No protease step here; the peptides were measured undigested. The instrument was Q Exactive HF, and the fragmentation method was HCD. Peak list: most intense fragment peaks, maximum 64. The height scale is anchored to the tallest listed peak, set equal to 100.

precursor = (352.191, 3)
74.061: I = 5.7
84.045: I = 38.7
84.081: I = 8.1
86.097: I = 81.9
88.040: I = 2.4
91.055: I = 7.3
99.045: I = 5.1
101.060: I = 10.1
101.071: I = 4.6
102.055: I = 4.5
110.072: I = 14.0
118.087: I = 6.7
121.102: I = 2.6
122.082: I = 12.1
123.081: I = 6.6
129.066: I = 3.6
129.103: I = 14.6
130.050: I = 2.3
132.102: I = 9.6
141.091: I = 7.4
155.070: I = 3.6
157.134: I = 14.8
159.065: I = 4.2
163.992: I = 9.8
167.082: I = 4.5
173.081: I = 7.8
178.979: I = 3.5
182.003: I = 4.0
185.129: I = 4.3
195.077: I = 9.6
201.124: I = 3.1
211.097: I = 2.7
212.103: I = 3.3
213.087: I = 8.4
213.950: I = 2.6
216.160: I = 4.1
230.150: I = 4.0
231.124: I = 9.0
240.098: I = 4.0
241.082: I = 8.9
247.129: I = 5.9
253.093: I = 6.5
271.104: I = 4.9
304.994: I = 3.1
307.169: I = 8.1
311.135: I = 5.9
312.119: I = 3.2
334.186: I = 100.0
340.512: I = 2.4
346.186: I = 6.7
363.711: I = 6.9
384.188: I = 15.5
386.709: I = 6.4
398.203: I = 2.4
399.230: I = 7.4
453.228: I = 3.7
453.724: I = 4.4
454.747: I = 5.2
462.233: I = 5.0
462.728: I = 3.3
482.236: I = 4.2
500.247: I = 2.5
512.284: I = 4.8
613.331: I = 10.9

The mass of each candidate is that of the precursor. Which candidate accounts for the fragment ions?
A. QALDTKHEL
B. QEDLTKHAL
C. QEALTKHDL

The answer is QEALTKHDL, option C.

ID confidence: confident
Ion assignments:
- 74.061: Imm-T
- 84.045: Imm-E-H2O
- 84.081: Imm-K-NH3
- 86.097: Imm-L/I
- 88.040: Imm-D
- 101.071: a1
- 102.055: Imm-E
- 110.072: Imm-H
- 132.102: y1
- 240.098: b2-H2O
- 241.082: b2-NH3
- 247.129: y2
- 307.169: y5²⁺
- 311.135: b3-H2O
- 312.119: b3-NH3
- 346.186: parent-H2O³⁺
- 363.711: y6²⁺
- 384.188: y3
- 399.230: y7²⁺
- 453.228: b8-H2O²⁺
- 453.724: b8-NH3²⁺
- 454.747: y8-H2O²⁺
- 462.233: b8²⁺
- 482.236: internal TKHD
- 512.284: y4
- 613.331: y5